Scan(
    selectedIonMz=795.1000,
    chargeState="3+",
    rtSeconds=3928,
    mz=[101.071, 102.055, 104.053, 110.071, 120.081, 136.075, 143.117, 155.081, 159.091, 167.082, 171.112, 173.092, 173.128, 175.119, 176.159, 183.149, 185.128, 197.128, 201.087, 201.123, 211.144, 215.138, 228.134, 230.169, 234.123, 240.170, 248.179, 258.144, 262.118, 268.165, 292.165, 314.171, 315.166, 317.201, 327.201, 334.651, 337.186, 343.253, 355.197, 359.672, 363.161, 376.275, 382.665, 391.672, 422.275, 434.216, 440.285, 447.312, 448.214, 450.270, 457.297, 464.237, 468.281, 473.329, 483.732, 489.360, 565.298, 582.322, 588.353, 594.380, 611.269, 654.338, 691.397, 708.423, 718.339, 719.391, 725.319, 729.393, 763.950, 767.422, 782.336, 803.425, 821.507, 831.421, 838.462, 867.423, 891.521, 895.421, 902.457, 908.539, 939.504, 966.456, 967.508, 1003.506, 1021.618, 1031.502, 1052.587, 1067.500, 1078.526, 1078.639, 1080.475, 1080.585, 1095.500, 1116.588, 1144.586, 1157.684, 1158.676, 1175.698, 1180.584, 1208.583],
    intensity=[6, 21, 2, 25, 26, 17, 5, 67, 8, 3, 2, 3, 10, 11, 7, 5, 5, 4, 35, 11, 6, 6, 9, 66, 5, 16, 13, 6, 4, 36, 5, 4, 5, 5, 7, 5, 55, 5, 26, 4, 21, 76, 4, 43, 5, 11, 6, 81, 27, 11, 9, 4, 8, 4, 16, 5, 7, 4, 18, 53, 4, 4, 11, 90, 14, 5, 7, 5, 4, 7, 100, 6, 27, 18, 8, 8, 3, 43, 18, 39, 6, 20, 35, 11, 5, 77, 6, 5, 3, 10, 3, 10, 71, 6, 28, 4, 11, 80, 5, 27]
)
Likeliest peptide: [+229.1629]-SM[+15.9949]M[+15.9949]GGGLAEIPGLSINFAK[+229.1629] (confidence 0.99)
Calculated monoisotopic mass: 2382.2693 Da | Error: +3.7 ppm | Matched intensity: 73% | Cleavages seen: 17 of 18 | Protein: Peroxisomal multifunctional enzyme type 2 (HSD17B4, P51659) | Location: 385-403
Fragment assignments:
E immonium 102.055
M immonium 104.053
F immonium 120.081
internal-GL-CO 143.117
internal-PG 155.081
internal-GL 171.112
internal-AE-CO 173.092
internal-LS-CO 173.128
internal-IP-CO 183.149
internal-LA 185.128
internal-AE 201.087
internal-LS 201.123
internal-IP 211.144
internal-IN 228.134
tag ion 230.169
internal-NF-CO 234.123
internal-GLS 258.144
internal-NF 262.118
internal-IPG 268.165
internal-LAE 314.171
internal-SIN 315.166
b1 317.201
internal-PGLS 355.197
y1 376.275
y2 447.312
b2 464.237
internal-PGLSI 468.281
internal-PGLSIN 582.322
y9++ 588.353
y3 594.380
b3 611.269
y4-NH3 691.397
y4 708.423
b6-CH4SO 718.339
b5 725.319
b6 782.336
y5 821.507
b7-CH4SO 831.421
a7 867.423
y6-NH3 891.521
b7 895.421
b8-CH4SO 902.457
y6 908.539
b8 966.456
y7 1021.618
b9-CH4SO 1031.502
a9 1067.500
y8 1078.639
b9 1095.500
b10-CH4SO 1144.586
y9-H2O 1157.684
y9-NH3 1158.676
y9 1175.698
a10 1180.584
b10 1208.583

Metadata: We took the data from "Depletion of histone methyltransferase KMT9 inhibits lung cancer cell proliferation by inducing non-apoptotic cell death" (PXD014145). Sample from Homo sapiens. The study asks what the histone methyltransferase KMT9 does in lung cancer cells. A549 lung adenocarcinoma cells were transfected with control siRNA or siRNA against KMT9alpha (4 replicates each), and proteomes were compared by TMT multiplexing alongside RNA-Seq and functional assays. Cells lysed in RapiGest/HEPES, reduced (DTT), alkylated (iodoacetamide), two-step trypsin digestion, iST desalting, TMT-10plex labelling, high-pH reversed-phase fractionation; nanoLC C18 on Q Exactive Plus, DDA top-10. Protease for the digest: trypsin. Fragmentation technique: HCD.